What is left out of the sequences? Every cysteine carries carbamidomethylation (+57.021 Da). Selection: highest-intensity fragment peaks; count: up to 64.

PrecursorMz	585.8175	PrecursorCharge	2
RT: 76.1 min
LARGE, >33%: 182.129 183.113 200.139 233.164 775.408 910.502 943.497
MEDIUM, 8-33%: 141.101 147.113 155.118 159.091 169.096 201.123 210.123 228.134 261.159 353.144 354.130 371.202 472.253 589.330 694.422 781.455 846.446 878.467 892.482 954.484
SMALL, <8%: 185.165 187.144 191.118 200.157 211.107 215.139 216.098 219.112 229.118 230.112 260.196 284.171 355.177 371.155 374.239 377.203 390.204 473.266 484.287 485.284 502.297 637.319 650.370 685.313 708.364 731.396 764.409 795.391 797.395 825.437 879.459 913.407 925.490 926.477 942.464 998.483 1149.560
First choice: QVPAWSQNLK
How sure: 99%
Runners-up: n/a
Modifications: none; Elemental formula: C53H83N15O15; Calculated mass: 1169.6193 Da; Precursor mass error: +1.0 ppm; From protein: Glutamyl-tRNA(Gln) amidotransferase subunit A (gatA, Q6MRL7); Protein positions: 243-252; Species: Bdellovibrio bacteriovorus; Neutral mass: 1169.620 Da; Residues the ladder does not order: Q1-V2
Assignments:
147.11: y_1 +K
260.20: y_2 +L
374.24: y_3 +N
502.30: y_4 +Q
589.33: y_5 +S
775.41: y_6 +W
846.45: y_7 +A
943.50: y_8 +P
472.25: y_8++
228.13: b_2 +QV
797.40: b_7
925.49: y_8-H2O
926.48: y_8-NH3
210.12: b_2-H2O
211.11: b_2-NH3
200.14: a_2
141.10: int PA-CO
169.10: int PA
216.10: int SQ
355.18: int PAW
159.09: imm(W)
Probable co-eluting peptide: FLESPILSHK (2+), giving b_2 261.16, y_2 284.17, y_3 371.20, b_3 390.20, y_4 484.29, y_6 694.42, y_7 781.46, y_8 910.50

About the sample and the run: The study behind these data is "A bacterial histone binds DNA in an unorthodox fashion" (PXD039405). Recorded for this sample: organism: Bdellovibrio bacteriovorus; material: cells; extract: whole cell extract; method: Q Exactive, HCD, 120 min gradient. Proteins were subjected to digestion with trypsin. Spectra were acquired by HCD fragmentation.